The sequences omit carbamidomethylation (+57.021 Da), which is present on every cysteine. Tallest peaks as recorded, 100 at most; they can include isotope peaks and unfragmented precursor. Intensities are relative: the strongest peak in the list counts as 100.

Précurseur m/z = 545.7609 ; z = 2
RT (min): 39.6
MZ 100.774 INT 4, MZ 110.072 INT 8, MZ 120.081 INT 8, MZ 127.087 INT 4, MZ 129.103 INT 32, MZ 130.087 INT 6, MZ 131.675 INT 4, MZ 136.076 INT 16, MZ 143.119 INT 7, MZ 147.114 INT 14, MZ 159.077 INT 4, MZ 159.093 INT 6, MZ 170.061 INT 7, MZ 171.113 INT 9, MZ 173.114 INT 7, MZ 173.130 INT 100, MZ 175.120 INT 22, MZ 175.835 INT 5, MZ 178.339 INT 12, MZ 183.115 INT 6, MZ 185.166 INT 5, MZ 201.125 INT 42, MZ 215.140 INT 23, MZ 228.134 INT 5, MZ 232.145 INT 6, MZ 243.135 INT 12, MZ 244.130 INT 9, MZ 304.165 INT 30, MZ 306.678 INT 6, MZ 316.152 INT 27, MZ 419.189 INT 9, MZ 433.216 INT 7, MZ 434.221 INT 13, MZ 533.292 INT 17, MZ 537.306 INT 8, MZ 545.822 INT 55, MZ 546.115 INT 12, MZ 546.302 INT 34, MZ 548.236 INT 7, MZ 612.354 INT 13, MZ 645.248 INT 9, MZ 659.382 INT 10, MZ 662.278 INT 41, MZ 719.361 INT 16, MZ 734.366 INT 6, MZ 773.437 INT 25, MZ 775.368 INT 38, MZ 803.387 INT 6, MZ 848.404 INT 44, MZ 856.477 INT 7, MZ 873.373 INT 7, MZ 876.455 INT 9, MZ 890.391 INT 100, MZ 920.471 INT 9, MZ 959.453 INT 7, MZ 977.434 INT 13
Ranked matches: {"SLDLNEDER": "very high, 99%"}
Modified residues: none
Elemental formula: C43H71N13O20
Calculated monoisotopic mass: 1089.4938 Da
Share of listed intensity explained: 46%
Protein match: Eukaryotic translation initiation factor 2 subunit 1 (EIF2S1, P05198)
Taxon: Homo sapiens
Cleavage: one end was not made by the enzyme
Residues whose order the peaks leave open: S1-L2
Peak annotations: 175.120 is y_1, 304.165 is y_2, 419.189 is y_3, 548.236 is y_4, 662.278 is y_5, 775.368 is y_6, 890.391 is y_7, 201.125 is b_2, 316.152 is b_3, 645.248 is y_5-NH3, 873.373 is y_7-NH3, 183.115 is b_2-H2O, 173.130 is a_2, 228.134 is internal-LN

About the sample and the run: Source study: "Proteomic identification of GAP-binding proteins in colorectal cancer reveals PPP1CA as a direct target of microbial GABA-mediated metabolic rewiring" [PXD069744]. The biological material was derived from Homo sapiens. Sample conditions: strain: RKO; material: cell lysate; health: colorectal cancer; treatment: vehicle (DMSO). enzyme=trypsin. Instrument: Orbitrap Fusion Lumos (fragmentation by HCD).